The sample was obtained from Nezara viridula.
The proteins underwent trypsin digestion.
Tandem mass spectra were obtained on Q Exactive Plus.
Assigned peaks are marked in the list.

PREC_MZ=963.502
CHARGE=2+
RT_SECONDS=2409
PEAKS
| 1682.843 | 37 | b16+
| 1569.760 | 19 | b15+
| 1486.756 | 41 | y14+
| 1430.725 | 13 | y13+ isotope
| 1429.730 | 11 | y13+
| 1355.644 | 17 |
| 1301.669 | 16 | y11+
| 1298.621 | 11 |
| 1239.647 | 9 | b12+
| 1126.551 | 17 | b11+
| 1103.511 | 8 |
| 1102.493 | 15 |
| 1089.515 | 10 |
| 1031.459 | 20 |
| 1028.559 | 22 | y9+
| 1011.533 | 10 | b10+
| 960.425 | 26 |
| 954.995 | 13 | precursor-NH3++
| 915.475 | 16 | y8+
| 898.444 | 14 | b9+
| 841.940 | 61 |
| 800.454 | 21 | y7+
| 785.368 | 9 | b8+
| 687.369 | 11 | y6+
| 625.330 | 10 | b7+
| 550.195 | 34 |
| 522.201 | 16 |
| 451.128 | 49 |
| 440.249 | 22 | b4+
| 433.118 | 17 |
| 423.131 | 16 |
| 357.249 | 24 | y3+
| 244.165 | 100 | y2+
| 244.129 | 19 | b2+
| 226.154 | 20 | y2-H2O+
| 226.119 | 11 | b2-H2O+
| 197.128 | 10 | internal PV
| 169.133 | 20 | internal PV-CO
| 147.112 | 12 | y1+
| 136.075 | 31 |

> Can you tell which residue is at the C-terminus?
Lysine (K)

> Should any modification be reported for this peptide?
Yes. The peptide carries the following: carbamidomethylation on C8.

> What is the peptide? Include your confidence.
  KDPVGGAC[Carbamidomethyl]ILDLNTDLPK | 0.99